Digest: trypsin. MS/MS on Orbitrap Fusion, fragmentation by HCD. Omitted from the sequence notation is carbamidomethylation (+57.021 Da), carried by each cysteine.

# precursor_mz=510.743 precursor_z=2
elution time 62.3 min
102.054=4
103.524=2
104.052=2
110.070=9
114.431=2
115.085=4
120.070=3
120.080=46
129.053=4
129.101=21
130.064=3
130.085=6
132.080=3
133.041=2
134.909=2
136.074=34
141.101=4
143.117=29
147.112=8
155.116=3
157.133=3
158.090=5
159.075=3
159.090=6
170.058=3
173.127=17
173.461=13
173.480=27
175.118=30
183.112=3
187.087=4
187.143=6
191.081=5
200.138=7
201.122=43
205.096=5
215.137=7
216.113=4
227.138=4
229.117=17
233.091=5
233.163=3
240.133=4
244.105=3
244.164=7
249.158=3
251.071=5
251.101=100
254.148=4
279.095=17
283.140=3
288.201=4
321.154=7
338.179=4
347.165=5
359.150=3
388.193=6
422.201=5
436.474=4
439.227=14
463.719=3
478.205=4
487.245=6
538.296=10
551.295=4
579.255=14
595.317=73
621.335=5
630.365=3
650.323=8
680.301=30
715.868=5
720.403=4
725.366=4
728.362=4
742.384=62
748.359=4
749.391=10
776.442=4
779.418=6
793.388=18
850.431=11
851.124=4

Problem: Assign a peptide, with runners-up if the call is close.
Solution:
  DYFGVTYR: 99%

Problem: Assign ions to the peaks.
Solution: y1 (175.118), y2 (338.179), y3 (439.227), y4 (538.296), y5 (595.317), y6 (742.384), b2 (279.095), y1-NH3 (158.090), y2-NH3 (321.154), y3-NH3 (422.201), a2 (251.101), int(VT-CO) (173.127), int(VT-H2O) (183.112), int(VT) (201.122), int(FG) (205.096), immonium F (120.080), immonium Y (136.074)

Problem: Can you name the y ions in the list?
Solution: y1, y2, y3, y4, y5 and y6.